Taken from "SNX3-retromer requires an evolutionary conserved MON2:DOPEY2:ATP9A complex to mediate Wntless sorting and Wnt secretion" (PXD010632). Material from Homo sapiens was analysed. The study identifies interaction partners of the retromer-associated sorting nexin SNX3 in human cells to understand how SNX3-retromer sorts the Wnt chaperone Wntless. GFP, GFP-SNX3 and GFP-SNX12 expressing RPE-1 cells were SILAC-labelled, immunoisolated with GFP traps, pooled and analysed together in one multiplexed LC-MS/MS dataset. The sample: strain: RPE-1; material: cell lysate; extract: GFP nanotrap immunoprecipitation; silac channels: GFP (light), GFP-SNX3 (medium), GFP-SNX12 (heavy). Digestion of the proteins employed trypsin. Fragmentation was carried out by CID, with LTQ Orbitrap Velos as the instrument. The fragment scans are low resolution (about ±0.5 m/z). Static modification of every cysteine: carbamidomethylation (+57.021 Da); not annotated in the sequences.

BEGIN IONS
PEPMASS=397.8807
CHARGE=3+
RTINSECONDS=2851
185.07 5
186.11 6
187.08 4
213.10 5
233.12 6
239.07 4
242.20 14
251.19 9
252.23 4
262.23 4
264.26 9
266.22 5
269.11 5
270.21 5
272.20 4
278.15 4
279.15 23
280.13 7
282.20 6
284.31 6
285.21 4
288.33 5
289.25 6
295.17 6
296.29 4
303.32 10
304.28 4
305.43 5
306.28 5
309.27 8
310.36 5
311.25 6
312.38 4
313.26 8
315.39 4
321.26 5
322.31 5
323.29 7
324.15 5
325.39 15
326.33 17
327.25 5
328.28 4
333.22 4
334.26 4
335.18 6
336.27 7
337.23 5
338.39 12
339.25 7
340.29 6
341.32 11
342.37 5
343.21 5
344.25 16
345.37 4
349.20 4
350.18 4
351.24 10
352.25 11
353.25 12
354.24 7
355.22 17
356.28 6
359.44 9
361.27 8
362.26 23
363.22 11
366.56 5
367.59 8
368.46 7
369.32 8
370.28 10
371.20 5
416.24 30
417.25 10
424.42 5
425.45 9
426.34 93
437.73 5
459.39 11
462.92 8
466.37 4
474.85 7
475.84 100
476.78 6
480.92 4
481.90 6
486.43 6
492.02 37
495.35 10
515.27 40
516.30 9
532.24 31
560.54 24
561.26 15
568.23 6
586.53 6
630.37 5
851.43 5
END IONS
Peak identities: 568.23 y4+, 851.43 y7+ +GPE, 426.34 y7++, 475.84 y8++ +V, 532.24 y9++ +L, 561.26 y10++ +G, 242.20 b3+ +AGL, 341.32 b4+ +V, 495.35 b6+ +GP
Plausible peptides:
- AGLVGPEFHEK(+8) (99%)
Modified residues: a heavy SILAC label on K11
Intensity explained: 27%
Bond coverage: 6 of 10
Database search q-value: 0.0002
Neutral mass: 1190.620 Da
Order not fixed by the main ion series: G5-P6, F8-K11